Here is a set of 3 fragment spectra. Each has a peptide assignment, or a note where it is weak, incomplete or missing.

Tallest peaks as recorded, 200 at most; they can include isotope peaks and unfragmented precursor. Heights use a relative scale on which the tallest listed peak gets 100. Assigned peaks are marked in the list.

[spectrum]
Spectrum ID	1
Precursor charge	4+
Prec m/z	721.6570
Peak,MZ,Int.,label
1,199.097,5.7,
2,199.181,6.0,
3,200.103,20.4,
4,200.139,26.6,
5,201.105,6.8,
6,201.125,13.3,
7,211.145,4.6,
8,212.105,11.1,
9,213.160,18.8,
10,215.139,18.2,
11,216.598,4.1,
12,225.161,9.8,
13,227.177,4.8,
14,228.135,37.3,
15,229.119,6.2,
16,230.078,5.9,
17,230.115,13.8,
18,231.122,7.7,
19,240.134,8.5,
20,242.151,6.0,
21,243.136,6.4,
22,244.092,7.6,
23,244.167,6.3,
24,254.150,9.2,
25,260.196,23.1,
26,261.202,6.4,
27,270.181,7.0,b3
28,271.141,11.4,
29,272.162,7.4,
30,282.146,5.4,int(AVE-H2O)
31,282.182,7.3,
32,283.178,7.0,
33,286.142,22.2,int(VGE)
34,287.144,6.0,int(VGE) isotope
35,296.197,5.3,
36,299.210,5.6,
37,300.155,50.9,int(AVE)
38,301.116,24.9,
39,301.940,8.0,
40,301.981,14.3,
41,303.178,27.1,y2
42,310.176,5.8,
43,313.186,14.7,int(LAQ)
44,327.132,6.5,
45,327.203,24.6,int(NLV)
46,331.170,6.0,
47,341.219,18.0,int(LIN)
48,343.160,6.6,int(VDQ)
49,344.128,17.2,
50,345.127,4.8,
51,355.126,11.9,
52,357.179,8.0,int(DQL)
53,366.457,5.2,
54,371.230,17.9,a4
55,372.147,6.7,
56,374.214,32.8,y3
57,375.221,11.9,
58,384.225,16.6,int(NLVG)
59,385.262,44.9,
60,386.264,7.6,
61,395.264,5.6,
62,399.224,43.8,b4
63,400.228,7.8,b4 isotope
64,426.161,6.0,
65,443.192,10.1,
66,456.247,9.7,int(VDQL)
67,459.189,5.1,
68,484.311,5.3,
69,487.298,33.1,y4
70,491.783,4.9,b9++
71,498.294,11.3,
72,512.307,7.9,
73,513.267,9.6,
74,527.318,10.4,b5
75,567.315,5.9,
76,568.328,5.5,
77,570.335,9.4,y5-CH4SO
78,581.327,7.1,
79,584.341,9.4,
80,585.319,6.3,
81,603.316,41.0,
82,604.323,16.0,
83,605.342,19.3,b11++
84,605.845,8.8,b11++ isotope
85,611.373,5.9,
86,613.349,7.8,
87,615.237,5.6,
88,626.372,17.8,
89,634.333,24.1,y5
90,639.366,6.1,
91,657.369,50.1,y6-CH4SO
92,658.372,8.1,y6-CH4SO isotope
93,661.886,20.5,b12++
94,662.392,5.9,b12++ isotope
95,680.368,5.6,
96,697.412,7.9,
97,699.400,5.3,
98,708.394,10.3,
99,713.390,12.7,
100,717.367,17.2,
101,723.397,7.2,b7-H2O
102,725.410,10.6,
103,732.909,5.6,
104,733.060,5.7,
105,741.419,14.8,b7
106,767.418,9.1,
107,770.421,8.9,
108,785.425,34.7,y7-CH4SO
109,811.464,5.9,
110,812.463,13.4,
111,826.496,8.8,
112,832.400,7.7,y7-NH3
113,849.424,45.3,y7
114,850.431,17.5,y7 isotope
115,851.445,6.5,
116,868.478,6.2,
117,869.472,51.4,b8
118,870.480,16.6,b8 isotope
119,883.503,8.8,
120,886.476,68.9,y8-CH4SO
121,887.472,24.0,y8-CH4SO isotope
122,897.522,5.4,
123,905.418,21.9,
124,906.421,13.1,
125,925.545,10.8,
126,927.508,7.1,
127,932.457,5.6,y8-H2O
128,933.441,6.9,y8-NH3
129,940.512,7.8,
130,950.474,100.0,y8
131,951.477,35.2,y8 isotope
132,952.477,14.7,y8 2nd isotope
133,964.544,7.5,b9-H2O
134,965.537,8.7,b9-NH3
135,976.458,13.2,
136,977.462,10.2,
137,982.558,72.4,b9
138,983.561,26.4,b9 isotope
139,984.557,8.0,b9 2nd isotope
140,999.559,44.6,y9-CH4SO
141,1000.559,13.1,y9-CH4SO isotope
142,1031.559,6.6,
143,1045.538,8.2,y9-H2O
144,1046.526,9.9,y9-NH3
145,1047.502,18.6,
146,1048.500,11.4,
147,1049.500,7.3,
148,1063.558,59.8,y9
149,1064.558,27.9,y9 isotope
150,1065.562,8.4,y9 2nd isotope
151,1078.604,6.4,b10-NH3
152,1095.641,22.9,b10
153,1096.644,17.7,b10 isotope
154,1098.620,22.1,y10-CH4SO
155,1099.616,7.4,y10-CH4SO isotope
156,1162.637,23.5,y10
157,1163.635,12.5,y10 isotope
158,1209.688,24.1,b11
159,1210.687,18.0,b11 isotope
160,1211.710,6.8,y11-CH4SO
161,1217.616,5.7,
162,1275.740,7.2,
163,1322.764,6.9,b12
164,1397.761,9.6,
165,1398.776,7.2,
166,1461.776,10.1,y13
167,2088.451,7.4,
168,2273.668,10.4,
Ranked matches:
1) VAVEKVDQLINLVGELVITQSM[Oxidation]LAQR picked at isotope +1 (confidence 0.99)
Precursor neutral mass: 2882.599 Da (M+1 peak)

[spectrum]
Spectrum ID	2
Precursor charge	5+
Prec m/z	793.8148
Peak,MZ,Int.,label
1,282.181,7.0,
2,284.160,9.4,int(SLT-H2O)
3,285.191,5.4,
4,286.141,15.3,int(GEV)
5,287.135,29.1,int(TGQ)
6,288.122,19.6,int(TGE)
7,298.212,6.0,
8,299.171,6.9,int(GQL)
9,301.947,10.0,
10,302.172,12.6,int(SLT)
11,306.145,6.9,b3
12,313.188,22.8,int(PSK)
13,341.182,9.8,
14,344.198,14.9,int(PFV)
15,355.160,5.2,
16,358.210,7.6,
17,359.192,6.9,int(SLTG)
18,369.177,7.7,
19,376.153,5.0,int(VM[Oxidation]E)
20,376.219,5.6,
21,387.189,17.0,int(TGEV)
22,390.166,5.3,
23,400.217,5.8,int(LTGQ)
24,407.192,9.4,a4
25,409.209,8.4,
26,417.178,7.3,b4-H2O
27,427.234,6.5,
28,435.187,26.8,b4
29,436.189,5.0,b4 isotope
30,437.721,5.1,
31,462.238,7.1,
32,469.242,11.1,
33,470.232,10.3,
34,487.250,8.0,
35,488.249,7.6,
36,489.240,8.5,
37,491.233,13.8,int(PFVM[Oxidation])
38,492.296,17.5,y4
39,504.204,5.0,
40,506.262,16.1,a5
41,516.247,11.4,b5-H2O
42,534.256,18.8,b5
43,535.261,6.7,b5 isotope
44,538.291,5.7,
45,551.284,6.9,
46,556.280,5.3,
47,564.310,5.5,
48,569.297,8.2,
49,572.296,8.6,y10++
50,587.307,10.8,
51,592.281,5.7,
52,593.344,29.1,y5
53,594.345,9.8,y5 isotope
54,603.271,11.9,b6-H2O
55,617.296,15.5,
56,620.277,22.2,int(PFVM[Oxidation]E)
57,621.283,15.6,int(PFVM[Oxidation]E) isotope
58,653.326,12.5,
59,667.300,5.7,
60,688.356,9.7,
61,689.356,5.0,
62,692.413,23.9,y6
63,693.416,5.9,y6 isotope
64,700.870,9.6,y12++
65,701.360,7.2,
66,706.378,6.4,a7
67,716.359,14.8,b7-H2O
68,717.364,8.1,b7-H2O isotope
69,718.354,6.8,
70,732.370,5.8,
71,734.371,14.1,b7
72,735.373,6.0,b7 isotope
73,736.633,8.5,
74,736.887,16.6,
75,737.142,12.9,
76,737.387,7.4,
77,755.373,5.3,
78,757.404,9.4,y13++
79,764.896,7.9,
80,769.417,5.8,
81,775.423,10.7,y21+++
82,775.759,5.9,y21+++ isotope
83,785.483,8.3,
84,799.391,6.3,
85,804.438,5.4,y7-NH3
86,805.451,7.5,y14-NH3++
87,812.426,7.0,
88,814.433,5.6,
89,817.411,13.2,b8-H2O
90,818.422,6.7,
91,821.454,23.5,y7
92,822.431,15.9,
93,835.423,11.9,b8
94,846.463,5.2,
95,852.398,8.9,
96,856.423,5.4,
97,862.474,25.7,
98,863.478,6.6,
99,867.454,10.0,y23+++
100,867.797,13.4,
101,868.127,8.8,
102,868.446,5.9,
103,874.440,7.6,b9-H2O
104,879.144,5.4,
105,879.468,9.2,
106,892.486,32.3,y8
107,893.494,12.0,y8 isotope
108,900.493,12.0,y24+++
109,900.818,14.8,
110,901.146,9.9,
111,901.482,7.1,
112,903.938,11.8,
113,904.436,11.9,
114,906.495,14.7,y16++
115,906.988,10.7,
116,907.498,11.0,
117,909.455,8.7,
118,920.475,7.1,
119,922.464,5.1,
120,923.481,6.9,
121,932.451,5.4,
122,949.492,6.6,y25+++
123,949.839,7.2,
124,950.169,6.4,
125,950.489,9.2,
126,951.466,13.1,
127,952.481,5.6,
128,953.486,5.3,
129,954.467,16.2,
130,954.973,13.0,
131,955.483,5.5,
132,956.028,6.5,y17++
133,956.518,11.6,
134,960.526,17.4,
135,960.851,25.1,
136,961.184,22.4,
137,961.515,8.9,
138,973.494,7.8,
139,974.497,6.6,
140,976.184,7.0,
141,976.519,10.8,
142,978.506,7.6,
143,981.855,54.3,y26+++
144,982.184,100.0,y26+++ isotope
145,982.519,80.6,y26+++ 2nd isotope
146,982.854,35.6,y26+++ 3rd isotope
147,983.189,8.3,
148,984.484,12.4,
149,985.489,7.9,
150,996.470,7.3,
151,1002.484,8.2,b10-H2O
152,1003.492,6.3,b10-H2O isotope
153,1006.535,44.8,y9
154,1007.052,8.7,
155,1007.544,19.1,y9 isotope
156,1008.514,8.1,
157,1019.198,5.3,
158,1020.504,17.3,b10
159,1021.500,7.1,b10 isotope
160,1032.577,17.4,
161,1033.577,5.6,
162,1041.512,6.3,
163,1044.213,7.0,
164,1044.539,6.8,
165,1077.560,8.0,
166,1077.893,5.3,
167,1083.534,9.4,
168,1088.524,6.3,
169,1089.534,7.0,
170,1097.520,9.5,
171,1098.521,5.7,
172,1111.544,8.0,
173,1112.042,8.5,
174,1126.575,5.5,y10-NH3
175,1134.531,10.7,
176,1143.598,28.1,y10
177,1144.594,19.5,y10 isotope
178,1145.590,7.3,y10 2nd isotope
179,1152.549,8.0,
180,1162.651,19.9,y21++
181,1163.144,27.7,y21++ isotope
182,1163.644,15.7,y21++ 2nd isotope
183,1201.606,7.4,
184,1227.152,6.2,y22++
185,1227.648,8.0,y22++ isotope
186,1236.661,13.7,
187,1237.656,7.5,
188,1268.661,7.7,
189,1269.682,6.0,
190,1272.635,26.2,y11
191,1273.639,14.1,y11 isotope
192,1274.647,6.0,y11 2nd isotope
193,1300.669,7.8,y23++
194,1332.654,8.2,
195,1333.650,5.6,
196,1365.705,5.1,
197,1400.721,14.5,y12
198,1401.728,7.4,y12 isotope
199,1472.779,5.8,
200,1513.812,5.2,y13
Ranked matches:
1) FTGEVSLTGQPFVM[Oxidation]EPSKTVGQLLKEHNAEVTGFIR picked at isotope +2 (confidence 0.98)
Precursor neutral mass: 3964.038 Da (M+2 peak)

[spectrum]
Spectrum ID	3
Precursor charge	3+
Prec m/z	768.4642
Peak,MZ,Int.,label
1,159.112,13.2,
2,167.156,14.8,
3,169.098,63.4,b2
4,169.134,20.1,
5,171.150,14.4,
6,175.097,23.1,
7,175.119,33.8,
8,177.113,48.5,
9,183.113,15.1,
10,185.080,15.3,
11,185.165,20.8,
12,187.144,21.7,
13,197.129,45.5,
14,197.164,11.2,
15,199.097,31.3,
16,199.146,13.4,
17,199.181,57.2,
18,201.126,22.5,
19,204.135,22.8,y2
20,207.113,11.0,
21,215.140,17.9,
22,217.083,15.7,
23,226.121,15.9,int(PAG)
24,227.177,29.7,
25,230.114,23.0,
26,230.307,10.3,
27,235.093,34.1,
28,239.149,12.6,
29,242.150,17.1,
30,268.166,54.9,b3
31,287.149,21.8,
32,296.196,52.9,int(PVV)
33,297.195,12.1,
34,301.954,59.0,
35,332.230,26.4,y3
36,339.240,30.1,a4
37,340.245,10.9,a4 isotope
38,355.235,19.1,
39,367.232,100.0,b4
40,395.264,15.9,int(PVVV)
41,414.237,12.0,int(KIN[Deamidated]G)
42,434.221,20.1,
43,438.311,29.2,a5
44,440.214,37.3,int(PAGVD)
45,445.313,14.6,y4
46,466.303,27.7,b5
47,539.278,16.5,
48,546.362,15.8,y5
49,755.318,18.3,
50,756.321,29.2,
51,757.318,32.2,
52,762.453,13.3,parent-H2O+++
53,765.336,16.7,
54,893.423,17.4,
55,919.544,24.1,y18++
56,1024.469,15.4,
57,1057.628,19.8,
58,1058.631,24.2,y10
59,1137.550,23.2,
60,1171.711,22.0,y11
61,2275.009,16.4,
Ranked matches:
1) APVVVPAGVDVKIN[Deamidated]GQVITIKGK (confidence 0.70)
2) APVVVPAGVDVKINGQ[Deamidated]VITIKGK (confidence 0.05)
Precursor neutral mass: 2302.371 Da

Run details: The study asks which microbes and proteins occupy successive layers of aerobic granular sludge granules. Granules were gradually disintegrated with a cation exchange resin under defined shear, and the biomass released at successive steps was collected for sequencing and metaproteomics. Cation-exchange resin extraction of layers under shear; liquid-liquid protein extraction, in-gel tryptic digestion, desalting; LC-ESI-MS/MS on a Q Exactive HF. Sample conditions: organism: microbial community (aerobic granular sludge); extract: cation exchange resin layer extraction, protein. Proteolysis was carried out with trypsin. Spectra were acquired on Q Exactive HF.